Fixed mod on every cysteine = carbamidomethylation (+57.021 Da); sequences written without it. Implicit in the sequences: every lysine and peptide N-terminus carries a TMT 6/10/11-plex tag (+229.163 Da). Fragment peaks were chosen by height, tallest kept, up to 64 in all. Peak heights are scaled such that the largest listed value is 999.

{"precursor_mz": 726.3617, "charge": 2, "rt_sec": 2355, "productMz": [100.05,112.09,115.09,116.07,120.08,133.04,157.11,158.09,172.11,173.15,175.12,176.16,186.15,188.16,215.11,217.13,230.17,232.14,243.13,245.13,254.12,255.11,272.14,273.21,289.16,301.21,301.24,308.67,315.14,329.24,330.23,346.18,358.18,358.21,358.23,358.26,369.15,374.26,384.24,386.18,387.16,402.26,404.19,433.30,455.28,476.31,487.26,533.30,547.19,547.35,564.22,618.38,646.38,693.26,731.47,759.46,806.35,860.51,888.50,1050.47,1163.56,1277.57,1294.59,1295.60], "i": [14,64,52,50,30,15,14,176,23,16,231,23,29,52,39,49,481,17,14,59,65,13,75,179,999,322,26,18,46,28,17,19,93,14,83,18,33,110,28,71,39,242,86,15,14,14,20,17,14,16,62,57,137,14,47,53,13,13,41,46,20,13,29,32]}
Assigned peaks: 112.09: immonium R-NH3, 120.08: immonium F, 133.04: immonium C(cam), 157.11: y1-H2O, 158.09: y1-NH3, 175.12: y1, 215.11: y2-NH3, 217.13: internal PF-CO, 230.17: tag ion, 232.14: y2, 243.13: internal IE, 245.13: internal PF, 272.14: y3-NH3, 273.21: a1, 289.16: y3, 301.21: b1, 346.18: internal TPF, 358.21: internal PFI, 374.26: a2, 384.24: b2-H2O, 386.18: y4-H2O, 387.16: y4-NH3, 402.26: b2, 404.19: y4, 487.26: internal PFIE, 547.19: y5-NH3, 564.22: y5, 618.38: a4, 646.38: b4, 693.26: y6, 731.47: a5, 759.46: b5, 806.35: y7, 860.51: a6, 888.50: b6, 1050.47: y9, 1163.56: b8
Ranking:
* ATPFIECN(+0.98)GGR (high, 99%)
Modified residues: deamidation on N8 | Monoisotopic mass: 1450.7078 Da | Backbone bonds with an ion: 9 of 10 | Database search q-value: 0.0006 | Protein: Collagen alpha-2(IV) chain (Col4a2, P08122) | Location: 1647-1657 | Measured neutral mass: 1450.709 Da | Residues whose order the peaks leave open: P3-F4

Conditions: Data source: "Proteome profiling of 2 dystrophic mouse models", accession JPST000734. Species: Mus musculus. Recorded for this sample: strain: C57BL/6 background; material: tibialis anterior muscle; health: mixed: healthy and Duchenne muscular dystrophy models; multiplexed genotypes: wild type, mdx, mdx52 (3 mice each); fraction: IEF fraction 24. Cleaved with trypsin. Fragmentation by HCD; spectra measured on Q Exactive.